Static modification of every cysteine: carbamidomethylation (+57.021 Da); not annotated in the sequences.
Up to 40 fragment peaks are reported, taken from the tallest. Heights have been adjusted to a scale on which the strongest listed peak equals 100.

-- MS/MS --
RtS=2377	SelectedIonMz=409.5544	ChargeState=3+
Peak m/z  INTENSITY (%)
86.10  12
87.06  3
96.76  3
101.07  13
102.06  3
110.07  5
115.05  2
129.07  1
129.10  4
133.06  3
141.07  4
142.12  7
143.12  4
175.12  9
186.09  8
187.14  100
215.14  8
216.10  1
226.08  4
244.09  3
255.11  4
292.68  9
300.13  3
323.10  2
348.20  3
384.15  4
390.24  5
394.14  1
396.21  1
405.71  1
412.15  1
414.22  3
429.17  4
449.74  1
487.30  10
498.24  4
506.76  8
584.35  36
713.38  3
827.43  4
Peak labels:
immonium L/I 86.10
immonium N 87.06
internal-GA-CO 101.07
immonium E 102.06
internal-GG 115.05
internal-GA 129.07
y1 175.12
internal-AN 186.09
a2 187.14
b2 215.14
internal-NE-CO 216.10
internal-NE-H2O 226.08
internal-NE 244.09
y5++ 292.68
internal-GGAN 300.13
y6-H2O++ 348.20
y3 390.24
y7-NH3++ 405.71
y7++ 414.22
y8++ 449.74
y4 487.30
y10-NH3++ 498.24
y10++ 506.76
y5 584.35
y6 713.38
y7 827.43
Rank 1: TIGGANEPPSKR
Reliability: 0.99
Modifications: none
Calculated mass: 1225.6415 Da
Intensity explained: 85%
Source protein: K Homology domain-containing protein (TRIADDRAFT_53440, B3RP85)
Residues: 69-80
Observed mass: 1225.641 Da

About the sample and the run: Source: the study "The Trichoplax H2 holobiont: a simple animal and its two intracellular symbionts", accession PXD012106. Sample species: Trichoplax sp. H2. Sample conditions: material: whole animals. Digestion protease: trypsin. The spectra come from Q Exactive, and fragmentation was by HCD.